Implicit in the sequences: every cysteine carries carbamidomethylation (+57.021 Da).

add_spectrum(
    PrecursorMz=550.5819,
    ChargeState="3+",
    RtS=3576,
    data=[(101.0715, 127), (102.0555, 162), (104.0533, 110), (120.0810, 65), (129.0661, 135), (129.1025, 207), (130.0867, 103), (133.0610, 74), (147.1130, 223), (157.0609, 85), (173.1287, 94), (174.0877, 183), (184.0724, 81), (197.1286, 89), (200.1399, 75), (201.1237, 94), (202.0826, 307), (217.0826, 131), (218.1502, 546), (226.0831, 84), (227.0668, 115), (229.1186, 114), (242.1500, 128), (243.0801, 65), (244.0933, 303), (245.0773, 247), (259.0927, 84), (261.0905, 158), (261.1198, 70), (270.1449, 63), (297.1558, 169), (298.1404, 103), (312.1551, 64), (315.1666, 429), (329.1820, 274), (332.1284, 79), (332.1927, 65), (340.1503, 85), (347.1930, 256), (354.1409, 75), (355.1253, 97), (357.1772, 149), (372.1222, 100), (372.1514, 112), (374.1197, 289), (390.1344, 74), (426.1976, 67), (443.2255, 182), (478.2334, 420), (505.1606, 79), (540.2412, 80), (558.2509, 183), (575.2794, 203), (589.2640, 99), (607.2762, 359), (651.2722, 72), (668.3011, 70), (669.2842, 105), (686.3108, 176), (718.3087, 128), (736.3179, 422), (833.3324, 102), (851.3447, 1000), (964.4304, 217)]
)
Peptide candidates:
1. NSLQDQLDEEMEAK, probability 0.99
Mods: none | Chemical formula: C66H108N18O29S | Precursor error: -0.7 ppm | Bond coverage: 12 of 13 | Source protein: Myosin-11 (MYH11, P35749) | Neutral mass: 1648.724 Da | Order not fixed by the main ion series: N1-S2
Peak assignments: 101.07 -> Imm-Q | 102.06 -> Imm-E | 104.05 -> Imm-M | 129.10 -> y1-H2O | 130.09 -> y1-NH3 | 147.11 -> y1 | 174.09 -> a2 | 184.07 -> b2-H2O | 200.14 -> y2-H2O | 201.12 -> y2-NH3 | 202.08 -> b2 | 217.08 -> int(DE-CO) | 218.15 -> y2 | 227.07 -> int(DE-H2O) | 229.12 -> int(LD) | 242.15 -> int(LQ) | 243.08 -> int(EM-H2O) | 244.09 -> int(QD) | 245.08 -> int(DE) | 259.09 -> int(EE) | 261.09 -> int(EM) | 297.16 -> b3-H2O | 298.14 -> b3-NH3 | 315.17 -> b3 | 329.18 -> y3-H2O | 332.13 -> int(MEA) | 347.19 -> y3 | 357.18 -> int(LQD) | 372.12 -> int(EEM-H2O) | 372.15 -> int(QDQ) | 374.12 -> int(DEE) | 390.13 -> int(EEM) | 426.20 -> b4-NH3 | 443.23 -> b4 | 478.23 -> y4 | 505.16 -> int(DEEM) | 540.24 -> b5-H2O | 558.25 -> b5 | 589.26 -> y5-H2O | 607.28 -> y5 | 669.28 -> b6-NH3 | 686.31 -> b6 | 718.31 -> y6-H2O | 736.32 -> y6 | 833.33 -> y7-H2O | 851.34 -> y7 | 964.43 -> y8

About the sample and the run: The sample material stems from Homo sapiens. Conditions of this sample: material: kidney tissue; method: LC-MS/MS, Q Exactive HF. The enzyme used for digestion was trypsin. The spectra were recorded with HCD fragmentation.